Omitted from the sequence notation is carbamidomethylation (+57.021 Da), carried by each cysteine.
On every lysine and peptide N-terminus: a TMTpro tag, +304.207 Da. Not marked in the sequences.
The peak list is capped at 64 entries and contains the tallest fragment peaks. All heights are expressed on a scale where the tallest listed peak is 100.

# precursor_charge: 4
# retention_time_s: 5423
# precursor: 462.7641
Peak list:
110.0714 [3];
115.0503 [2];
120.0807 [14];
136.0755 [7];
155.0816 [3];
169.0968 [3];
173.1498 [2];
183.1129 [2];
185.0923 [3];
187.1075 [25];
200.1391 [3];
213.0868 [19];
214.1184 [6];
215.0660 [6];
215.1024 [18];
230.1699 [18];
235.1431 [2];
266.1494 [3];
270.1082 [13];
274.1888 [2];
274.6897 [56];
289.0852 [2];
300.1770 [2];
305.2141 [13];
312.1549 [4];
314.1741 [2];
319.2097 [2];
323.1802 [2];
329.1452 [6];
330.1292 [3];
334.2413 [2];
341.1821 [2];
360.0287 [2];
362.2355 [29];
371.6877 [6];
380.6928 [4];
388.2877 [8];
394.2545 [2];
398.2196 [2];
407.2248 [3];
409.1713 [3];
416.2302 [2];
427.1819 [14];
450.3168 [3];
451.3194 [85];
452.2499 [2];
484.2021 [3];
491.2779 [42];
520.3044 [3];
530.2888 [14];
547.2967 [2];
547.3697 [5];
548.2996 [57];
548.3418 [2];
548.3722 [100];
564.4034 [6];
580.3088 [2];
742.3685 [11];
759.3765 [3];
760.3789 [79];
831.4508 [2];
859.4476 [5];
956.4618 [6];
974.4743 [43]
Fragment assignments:
y(1) 451.32
y(2) 548.37
y(2)++ 274.69
b(1) 362.24
b(2) 491.28
b(3) 548.30
b(5) 760.38
b(6) 859.45
b(7) 974.47
b(3)-H2O 530.29
b(5)-H2O 742.37
b(7)-H2O 956.46
a(1) 334.24
a(3) 520.30
a(6) 831.45
int(GP) 155.08
int(PD-CO) 185.09
int(DV-CO) 187.11
int(PD) 213.09
int(VN) 214.12
int(DV) 215.10
int(GPD) 270.11
int(PDV) 312.15
int(DVN) 329.15
int(DVD) 330.13
int(PDVD) 427.18
tag ion 305.21
Top hit: GEGPDVDVNLPK (0.99)
Modifications: only the fixed ones
Molecular formula: C69[13C]14H136N16[15N]4O26
Theoretical neutral mass: 1847.0286 Da
From protein: Neuroblast differentiation-associated protein AHNAK (AHNAK, Q09666)
Observed mass: 1847.027 Da

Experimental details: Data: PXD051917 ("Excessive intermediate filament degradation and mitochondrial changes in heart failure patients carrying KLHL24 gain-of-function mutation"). The sample originates from Homo sapiens. The peptides come from proteins digested with trypsin. For these measurements the instrument was Orbitrap Exploris 480 and fragmentation was done by HCD.